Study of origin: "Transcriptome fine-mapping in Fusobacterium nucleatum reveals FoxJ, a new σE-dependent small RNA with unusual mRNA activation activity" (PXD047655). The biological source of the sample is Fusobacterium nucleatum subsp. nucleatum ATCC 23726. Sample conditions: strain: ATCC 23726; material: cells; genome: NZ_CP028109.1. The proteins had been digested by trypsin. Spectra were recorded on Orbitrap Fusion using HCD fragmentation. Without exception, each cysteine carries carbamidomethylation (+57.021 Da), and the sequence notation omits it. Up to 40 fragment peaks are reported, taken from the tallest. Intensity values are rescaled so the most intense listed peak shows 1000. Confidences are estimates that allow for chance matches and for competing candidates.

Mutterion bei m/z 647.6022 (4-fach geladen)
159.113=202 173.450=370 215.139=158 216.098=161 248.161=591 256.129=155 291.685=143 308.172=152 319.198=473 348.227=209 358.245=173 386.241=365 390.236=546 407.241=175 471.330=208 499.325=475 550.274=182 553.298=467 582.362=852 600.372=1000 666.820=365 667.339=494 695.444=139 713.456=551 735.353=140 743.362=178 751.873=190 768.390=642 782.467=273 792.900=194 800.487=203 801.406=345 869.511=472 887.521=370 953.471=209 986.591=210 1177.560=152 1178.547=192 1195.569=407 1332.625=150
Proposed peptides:
  KGSIITLSSVVGLHGNAGQTNYAATK 99%
Elemental formula: C112H187N33O37
Monoisotopic mass: 2586.3766 Da
Cleavages seen: 17 of 25
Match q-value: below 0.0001
Protein's organism: Fusobacterium nucleatum
Neutral mass: 2586.380 Da
Order not fixed by the main ion series: K1-I4, G12-L13, G15-A17, G18-Q19, T25-K26
Peak identities: y2 at 248.161, y3 at 319.198, y4 at 390.236, y5 at 553.298, y6 at 667.339, y7 at 768.390, y9 at 953.471, y12 at 1195.569, y13 at 1332.625, y13++ at 666.820, y15++ at 751.873, y16++ at 801.406, b4 at 386.241, b5 at 499.325, b6 at 600.372, b7 at 713.456, b8 at 800.487, b9 at 887.521, b10 at 986.591, y12-H2O at 1177.560, y12-NH3 at 1178.547, y15-NH3++ at 743.362, y16-NH3++ at 792.900, b3-NH3 at 256.129, b6-H2O at 582.362, b6-H2O++ at 291.685, b7-H2O at 695.444, b7-H2O++ at 348.227, b9-H2O at 869.511, a4 at 358.245, a5 at 471.330, internal IT at 215.139, internal TN at 216.098, internal GLH at 308.172, internal VGLH at 407.241